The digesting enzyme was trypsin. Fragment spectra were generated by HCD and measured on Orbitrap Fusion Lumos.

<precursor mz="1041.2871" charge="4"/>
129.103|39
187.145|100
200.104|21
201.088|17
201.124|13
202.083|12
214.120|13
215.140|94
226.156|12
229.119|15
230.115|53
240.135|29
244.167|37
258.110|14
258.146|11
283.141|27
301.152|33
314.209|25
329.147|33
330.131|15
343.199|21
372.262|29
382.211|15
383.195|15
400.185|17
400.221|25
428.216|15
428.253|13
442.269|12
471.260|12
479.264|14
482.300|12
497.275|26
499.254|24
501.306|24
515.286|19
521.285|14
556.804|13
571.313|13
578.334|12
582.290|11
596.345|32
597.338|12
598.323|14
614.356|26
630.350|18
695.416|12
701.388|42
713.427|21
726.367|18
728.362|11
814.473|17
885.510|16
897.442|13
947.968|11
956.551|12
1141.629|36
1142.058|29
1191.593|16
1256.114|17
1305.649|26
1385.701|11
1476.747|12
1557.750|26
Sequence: TLVNSVVAQEAVTQIVEVGTMVTHVGDENGQAAIAEEKPK
Confidence: 90%
Other contenders: none found
Modified residues: none | Monoisotopic mass: 4161.1264 Da | Error: -1.7 ppm | Bonds covered: 15 of 39 | Measured neutral mass: 4161.119 Da
Assignments: y1-H2O = 129.10, a2 = 187.15, internal-AQ = 200.10, internal-EA = 201.09, internal-VT = 201.12, internal-NS = 202.08, internal-VN = 214.12, b2 = 215.14, y2-H2O = 226.16, internal-VE = 229.12, internal-TQ = 230.12, internal-EK-H2O = 240.14, y2 = 244.17, internal-QE = 258.11, internal-EK = 258.15, internal-VNS-H2O = 283.14, internal-VNS = 301.15, b3 = 314.21, internal-AQE = 329.15, internal-AEE = 330.13, internal-TQI = 343.20, y3 = 372.26, internal-AQEA = 400.19, internal-VNSV = 400.22, internal-VAQE = 428.22, b4 = 428.25, internal-VTQI = 442.27, b5-H2O = 497.28, y4 = 501.31, b5 = 515.29, y11++ = 571.31, b6-H2O = 596.35, b6 = 614.36, y5 = 630.35, b7-H2O = 695.42, y6 = 701.39, b7 = 713.43, y7 = 814.47, y8 = 885.51, y9 = 956.55, y11 = 1141.63